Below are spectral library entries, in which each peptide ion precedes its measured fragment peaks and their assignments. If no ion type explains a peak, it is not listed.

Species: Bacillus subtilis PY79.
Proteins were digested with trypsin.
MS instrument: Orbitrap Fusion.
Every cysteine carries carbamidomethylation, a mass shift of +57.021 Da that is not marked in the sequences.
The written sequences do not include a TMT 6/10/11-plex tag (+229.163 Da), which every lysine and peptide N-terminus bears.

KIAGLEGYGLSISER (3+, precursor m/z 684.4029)
{136.076, 0.313}[imm(Y)] {175.119, 0.314}[y_1+] {230.171, 1.000}[intact tag] {414.791, 0.320}[b_4++] {559.435, 0.192}[a_1+]
{587.432, 0.305}[b_1+] {591.313, 0.140}[y_5+] {672.519, 0.246}[a_2+] {700.514, 0.198}[b_2+] {743.557, 0.142}[a_3+]
{761.419, 0.264}[y_7+] {771.553, 0.241}[b_3+] {828.576, 0.084}[b_4+] {913.666, 0.436}[a_5+] {924.483, 0.091}[y_8+]
{941.659, 0.255}[b_5+] {981.506, 0.410}[y_9+] {1042.707, 0.159}[a_6+] {1070.703, 0.444}[b_6+] {1110.547, 0.211}[y_10+]
{1127.725, 0.510}[b_7+] {1262.795, 0.286}[a_8+] {1280.655, 0.206}[y_12+] {1290.783, 0.223}[b_8+] {1347.816, 0.707}[b_9+]
{1351.693, 0.200}[y_13+] {1460.893, 0.165}[b_10+] {1464.776, 0.172}[y_14+] {1529.916, 0.200}[b_11-H2O+] {1547.925, 0.126}[b_11+]
Confidence: 99%

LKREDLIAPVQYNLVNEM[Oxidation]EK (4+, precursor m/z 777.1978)
{101.071, 0.036}[imm(Q)] {136.076, 0.215}[imm(Y)] {230.171, 0.353}[intact tag] {278.114, 0.040}[internal YN] {325.188, 0.065}[internal PVQ]
{376.277, 0.297}[y_1+] {466.636, 0.133}[b_8+++] {487.310, 0.033}[y_2-H2O+] {505.320, 0.132}[y_2+] {574.696, 0.121}[b_11+++]
{588.358, 0.149}[y_3-CH4SO+] {598.877, 0.030}[b_6-NH3++] {652.354, 0.062}[y_3+] {717.400, 0.089}[y_4-CH4SO+] {781.399, 0.045}[y_4+]
{831.443, 0.286}[y_5-CH4SO+] {895.442, 0.145}[y_5+] {930.511, 0.099}[y_6-CH4SO+] {994.508, 0.034}[y_6+] {1000.094, 0.041}[b_13++]
{1100.684, 0.450}[b_5+] {1213.769, 0.152}[b_6+] {1298.860, 0.185}[a_7+] {1309.829, 0.060}[b_7-NH3+] {1326.848, 0.248}[b_7+]
{1380.870, 0.078}[b_8-NH3+] {1397.886, 0.843}[b_8+] {1494.945, 0.632}[b_9+] {1566.018, 0.263}[a_10+] {1594.014, 1.000}[b_10+]
{1694.077, 0.248}[a_11+] {1722.072, 0.984}[b_11+] {1857.138, 0.092}[a_12+] {1885.132, 0.146}[b_12+] {1971.182, 0.051}[a_13+]
{1999.179, 0.583}[b_13+]
Confidence: 99%